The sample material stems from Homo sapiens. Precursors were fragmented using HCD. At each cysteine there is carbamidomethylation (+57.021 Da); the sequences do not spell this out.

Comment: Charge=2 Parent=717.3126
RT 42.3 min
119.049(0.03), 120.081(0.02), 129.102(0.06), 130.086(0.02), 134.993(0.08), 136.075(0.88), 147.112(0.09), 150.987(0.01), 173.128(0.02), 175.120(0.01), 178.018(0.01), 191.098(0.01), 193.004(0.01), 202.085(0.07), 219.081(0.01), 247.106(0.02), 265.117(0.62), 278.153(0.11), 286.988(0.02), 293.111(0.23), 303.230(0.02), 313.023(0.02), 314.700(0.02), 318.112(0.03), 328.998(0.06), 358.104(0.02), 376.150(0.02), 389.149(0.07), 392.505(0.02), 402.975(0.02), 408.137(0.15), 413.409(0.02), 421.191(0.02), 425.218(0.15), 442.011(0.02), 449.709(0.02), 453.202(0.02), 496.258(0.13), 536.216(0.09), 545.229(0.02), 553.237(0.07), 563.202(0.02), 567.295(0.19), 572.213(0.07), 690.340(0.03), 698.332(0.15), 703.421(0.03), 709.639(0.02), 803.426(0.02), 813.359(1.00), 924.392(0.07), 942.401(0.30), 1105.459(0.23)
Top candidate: (carb)-ERYEDMAAFMK
Conf.: secure
Modified residues: carbamylation on the N-terminus; Molecular formula: C61H92N16O20S2; Theoretical neutral mass: 1432.6115 Da; Precursor error: -0.6 ppm; Intensity explained: 84%; Backbone bonds with an ion: 9 of 10; Protein match: 14-3-3 protein sigma (SFN, P31947); Protein positions: 17-27; Precursor neutral mass: 1432.611 Da; Residues whose order the peaks leave open: E1-R2
Fragment assignments: immonium F = 120.08 | y1-H2O = 129.10 | y1-NH3 = 130.09 | immonium Y = 136.08 | y1 = 147.11 | int(YE-CO) = 265.12 | y2 = 278.15 | int(YE) = 293.11 | int(DMA) = 318.11 | int(DMAA) = 389.15 | int(YED) = 408.14 | int(MAAF) = 421.19 | y3 = 425.22 | y4 = 496.26 | y9^2 = 553.24 | y5 = 567.30 | y6 = 698.33 | y7 = 813.36 | y8-H2O = 924.39 | y8 = 942.40 | y9 = 1105.46